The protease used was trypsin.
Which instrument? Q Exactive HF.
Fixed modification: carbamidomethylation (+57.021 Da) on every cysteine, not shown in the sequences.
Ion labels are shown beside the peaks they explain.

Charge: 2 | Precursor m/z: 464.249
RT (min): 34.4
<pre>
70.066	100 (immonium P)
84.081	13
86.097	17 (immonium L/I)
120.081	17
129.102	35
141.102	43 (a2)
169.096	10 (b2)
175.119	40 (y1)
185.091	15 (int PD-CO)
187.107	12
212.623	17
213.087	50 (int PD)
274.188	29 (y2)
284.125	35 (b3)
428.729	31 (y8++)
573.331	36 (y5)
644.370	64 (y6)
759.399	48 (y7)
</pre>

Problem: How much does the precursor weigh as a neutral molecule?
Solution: Taking the proton mass 1.00728 off the m/z and then multiplying by 2 gives 926.483 Da.

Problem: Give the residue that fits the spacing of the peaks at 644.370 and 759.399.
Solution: The gap amounts to 115.029; the matching residue is aspartate (D) at residue mass 115.027.

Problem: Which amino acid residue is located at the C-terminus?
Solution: Residue: arginine (R).

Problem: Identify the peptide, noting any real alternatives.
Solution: {"APDAGLEVR": "confident"}

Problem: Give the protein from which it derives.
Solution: Aminoglycoside phosphotransferase domain-containing protein (MLI01_17330, A0A4Y4B521, Microbacterium maritypicum), residues 281 to 289 (not unique: other genes encoding it, 3).

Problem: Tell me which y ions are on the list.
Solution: y1, y2, y5, y6, y7 and y8.

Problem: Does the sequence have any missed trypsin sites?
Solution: None were missed.

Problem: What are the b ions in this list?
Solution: b2 and b3.